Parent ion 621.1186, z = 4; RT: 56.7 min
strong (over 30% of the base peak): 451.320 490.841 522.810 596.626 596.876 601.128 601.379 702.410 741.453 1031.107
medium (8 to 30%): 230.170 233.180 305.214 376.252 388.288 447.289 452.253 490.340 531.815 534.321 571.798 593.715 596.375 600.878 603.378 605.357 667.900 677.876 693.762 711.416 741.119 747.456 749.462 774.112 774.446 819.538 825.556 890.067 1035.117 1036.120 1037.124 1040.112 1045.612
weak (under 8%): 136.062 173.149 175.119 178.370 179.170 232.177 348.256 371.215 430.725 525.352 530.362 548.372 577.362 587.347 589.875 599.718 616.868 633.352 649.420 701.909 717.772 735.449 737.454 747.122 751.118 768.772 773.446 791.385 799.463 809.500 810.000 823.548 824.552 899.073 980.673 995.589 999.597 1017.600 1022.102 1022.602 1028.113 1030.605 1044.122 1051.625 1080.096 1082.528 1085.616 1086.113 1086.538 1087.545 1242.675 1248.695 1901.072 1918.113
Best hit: [TMTpro]-AASAPAK[TMTpro]ES[Phospho]PK[TMTpro]K[TMTpro] - near certain, 99%
Modified residues: a TMTpro tag on the N-terminus, a TMTpro tag on K7, phosphorylation on S9, a TMTpro tag on K11 and a TMTpro tag on K12 | Formula: C83[13C]28H190N19[15N]8O32P | Error: -2.3 ppm | Cleavages seen: 10 of 11 | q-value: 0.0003 | Protein match: Treacle protein (Tcof1, O08784) | Species: Mus musculus
Peak identities: y1 = 451.32; y3 = 980.67; y3 2+ = 490.84; b1 = 376.25; b2 = 447.29; b3 = 534.32; b4 = 605.36; b5 = 702.41; b6 = 773.45; b7 2+ = 603.38; b8 2+ = 667.90; y4-H3PO4 2+ = 525.35; y5-H3PO4 2+ = 589.88; y8-H3PO4 2+ = 890.07; b4-H2O = 587.35; a1 = 348.26; a4 = 577.36; p-H3PO4 4+ = 596.63; p-NH3 4+ = 616.87; intact tag = 305.21; p-H3PO4 4+ isotope = 596.88

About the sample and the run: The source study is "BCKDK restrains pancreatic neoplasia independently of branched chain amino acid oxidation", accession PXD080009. Source species: Mus musculus. Sample conditions: material: pancreas tissue; extract: phosphopeptide enrichment (Fe-NTA). Cleavage enzyme: trypsin. Acquired on Orbitrap Fusion Lumos with HCD.